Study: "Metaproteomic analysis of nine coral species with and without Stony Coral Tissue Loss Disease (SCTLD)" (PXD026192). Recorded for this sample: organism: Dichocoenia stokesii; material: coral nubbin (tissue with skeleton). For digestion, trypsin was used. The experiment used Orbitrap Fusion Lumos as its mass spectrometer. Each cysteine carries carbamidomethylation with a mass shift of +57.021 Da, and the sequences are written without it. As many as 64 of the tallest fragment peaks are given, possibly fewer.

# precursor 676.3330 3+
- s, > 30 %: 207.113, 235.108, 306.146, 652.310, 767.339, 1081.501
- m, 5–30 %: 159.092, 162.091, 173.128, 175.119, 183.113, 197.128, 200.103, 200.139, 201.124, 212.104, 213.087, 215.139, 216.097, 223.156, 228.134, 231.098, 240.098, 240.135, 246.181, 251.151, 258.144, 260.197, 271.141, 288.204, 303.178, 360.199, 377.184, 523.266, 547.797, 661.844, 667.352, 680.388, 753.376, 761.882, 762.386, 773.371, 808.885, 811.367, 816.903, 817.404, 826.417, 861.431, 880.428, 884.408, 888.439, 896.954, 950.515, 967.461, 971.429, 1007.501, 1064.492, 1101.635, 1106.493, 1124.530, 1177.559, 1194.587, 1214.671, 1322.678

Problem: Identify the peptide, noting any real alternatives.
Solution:
1) SFAAQAEKINSIDEYANR (99%)

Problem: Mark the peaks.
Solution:
| m/z | ion |
|---|---|
| 207.113 | a2 |
| 767.339 | y6 |
| 235.108 | b2 |
| 1081.501 | y9 |
| 652.310 | y5 |
| 306.146 | b3 |
| 1194.587 | y10 |
| 523.266 | y4 |
| 175.119 | y1 |
| 967.461 | y8 |
| 880.428 | y7 |
| 200.139 | int(IN-CO) |
| 817.404 | y14-NH3²⁺ |
| 271.141 | int(AAQ) |
| 200.103 | int(AQ) |
| 896.954 | y16²⁺ |
| 240.135 | int(EK-H2O) |
| 228.134 | int(IN) |
| 201.124 | int(SI) |
| 360.199 | y3 |
| 173.128 | int(SI-CO) |
| 753.376 | y13-NH3²⁺ |
| 377.184 | b4 |
| 1322.678 | y11 |
| 861.431 | y15²⁺ |
| 762.386 | y13²⁺ iso1 |
| 888.439 | y16-NH3²⁺ |
| 1177.559 | y10-NH3 |
| 258.144 | int(EK) |
| 183.113 | int(SI-H2O) |
| 816.903 | y14-H2O²⁺ |
| 661.844 | y11²⁺ |
| 761.882 | y13²⁺ |